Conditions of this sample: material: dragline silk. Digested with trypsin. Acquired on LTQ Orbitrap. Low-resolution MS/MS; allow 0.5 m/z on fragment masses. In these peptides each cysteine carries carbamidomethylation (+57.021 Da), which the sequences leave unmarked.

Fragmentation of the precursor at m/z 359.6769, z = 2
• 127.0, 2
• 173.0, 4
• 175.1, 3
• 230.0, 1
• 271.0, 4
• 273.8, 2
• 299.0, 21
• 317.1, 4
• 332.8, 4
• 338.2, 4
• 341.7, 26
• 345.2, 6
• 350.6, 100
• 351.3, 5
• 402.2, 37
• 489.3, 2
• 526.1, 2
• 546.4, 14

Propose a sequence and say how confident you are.
GDGSGGLR (0.99)

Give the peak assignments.
173.0: b2; 175.1: y1; 230.0: b3; 299.0: b4-H2O; 317.1: b4; 345.2: y3; 350.6: parent-H2O²⁺; 402.2: y4; 489.3: y5; 526.1: b7-H2O; 546.4: y6